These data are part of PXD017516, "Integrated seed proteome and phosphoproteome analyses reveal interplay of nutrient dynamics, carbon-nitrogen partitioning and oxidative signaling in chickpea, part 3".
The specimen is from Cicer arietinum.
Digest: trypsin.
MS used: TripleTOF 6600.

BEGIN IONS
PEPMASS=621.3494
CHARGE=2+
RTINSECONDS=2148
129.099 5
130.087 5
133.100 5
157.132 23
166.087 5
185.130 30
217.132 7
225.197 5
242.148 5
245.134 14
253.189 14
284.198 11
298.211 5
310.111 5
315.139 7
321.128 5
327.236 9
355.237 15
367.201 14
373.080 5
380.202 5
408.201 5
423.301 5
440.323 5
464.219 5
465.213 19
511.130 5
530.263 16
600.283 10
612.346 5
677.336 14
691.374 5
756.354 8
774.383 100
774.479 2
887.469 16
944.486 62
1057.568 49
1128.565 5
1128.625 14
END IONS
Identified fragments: y3 367.201 | y4 530.263 | y5 677.336 | y6 774.383 | y7 887.469 | y8 944.486 | y9 1057.568 | y10 1128.625 | b2 185.130 | b3 298.211 | b4 355.237 | y1-17 130.087 | a2 157.132 | precursor-18^2 612.346 | internal LGL 284.198 | internal PFYG 465.213
Match: LALGLPFYGYK
Est. probability: 0.99
Formula: C63H92N12O14
Mass error: -1.1 ppm
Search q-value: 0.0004
Neutral mass: 1240.684 Da